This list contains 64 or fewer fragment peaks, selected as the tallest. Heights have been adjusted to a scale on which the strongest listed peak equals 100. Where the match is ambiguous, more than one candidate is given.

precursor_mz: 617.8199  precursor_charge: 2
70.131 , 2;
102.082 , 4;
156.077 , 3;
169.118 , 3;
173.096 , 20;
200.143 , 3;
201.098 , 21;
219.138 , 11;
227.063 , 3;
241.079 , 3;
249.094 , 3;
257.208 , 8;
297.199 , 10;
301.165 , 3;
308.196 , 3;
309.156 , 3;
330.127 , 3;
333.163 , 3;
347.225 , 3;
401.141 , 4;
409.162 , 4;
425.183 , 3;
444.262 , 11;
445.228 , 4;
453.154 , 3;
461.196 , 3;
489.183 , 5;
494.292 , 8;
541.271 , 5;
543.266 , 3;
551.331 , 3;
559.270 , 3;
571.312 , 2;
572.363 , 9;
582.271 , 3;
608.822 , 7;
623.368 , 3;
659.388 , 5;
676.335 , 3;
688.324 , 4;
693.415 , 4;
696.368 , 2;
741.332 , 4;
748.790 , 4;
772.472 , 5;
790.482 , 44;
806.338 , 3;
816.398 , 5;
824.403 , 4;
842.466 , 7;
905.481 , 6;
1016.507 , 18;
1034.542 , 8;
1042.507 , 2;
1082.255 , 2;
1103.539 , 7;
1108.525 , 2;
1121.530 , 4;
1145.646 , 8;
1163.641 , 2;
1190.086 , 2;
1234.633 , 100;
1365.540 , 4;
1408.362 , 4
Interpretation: AEEDPAKFKSI, 99%
Precursor error: +0.9 ppm
Intensity explained: 27%
Backbone bonds with an ion: 8 of 10
Source protein: Phosphatidylinositol transfer protein alpha isoform (PITPNA, Q00169)
Location: 156-166
What each peak is:
y2 219.138
y3 347.225
y4 494.292
y6 693.415
y7 790.482
y9 1034.542
b3 330.127
b7 741.332
b9 1016.507
b10 1103.539
y7-18 772.472
b10-18^2+ 543.266
parent-18^2+ 608.822

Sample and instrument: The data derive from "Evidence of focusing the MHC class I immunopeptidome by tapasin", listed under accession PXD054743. Taxon: Homo sapiens. Enzyme field: none; sample not digested. MS instrument: TripleTOF 5600.